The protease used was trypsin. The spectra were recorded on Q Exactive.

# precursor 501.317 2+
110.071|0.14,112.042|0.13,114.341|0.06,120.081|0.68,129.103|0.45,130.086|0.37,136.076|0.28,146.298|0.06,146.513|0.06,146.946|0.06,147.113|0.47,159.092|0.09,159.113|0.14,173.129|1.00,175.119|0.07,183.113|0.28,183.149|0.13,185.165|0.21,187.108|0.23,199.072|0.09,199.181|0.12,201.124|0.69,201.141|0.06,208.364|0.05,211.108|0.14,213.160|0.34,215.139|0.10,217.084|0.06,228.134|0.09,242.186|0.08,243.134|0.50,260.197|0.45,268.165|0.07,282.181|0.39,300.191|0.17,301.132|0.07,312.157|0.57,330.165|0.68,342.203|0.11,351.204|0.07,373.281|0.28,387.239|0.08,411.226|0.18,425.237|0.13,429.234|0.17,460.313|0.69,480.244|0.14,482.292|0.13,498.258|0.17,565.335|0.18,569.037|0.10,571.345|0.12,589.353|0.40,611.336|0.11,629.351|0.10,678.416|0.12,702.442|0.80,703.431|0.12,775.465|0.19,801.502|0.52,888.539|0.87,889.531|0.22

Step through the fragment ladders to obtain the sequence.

The precursor ion at m/z 501.317 carries charge 2+, so its neutral mass is 1000.619 Da.

y ladder (C-terminus first), start = water + proton (19.018):
y1 147.113: +128.095 = K
y2 260.197: +113.084 = L/I
y3 373.281: +113.084 = L/I
y4 460.313: +87.032 = S
y5 589.353: +129.040 = E
y6 702.442: +113.089 = L/I
y7 801.502: +99.060 = V
y8 888.539: +87.037 = S
Spacing between the final y ion and MH+: 113.09 = L/I

We read the b series from the N-terminus, starting from a proton (1.007):
b2 201.124: +200.117 = a gap that fits L/I + S, or T + V (order open)
b3 300.191: +99.067 = V
b? 629.351: +329.160 = a gap that this step does not resolve
Last b ion to MH+ minus water: 354.27 = a gap that this step does not resolve

Assigned peptide ISVLESLLK, theoretical mass 1000.617 Da. The masses do not tell L from I, so that choice is not read from the ladders.

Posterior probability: 99%
Ion assignments:
mz,ion
147.11,y1
260.20,y2
373.28,y3
460.31,y4
589.35,y5
702.44,y6
801.50,y7
888.54,y8
201.12,b2
300.19,b3
629.35,b6
129.10,y1-H2O
130.09,y1-NH3
242.19,y2-H2O
571.35,y5-H2O
183.11,b2-H2O
282.18,b3-H2O
611.34,b6-H2O
173.13,a2
159.11,int SV-CO
185.17,int VL-CO
187.11,int SV
199.07,int ES-H2O
213.16,int VL
215.14,int LE-CO
217.08,int ES
243.13,int LE
312.16,int LES-H2O
330.17,int LES
342.20,int VLE
429.23,int SVLE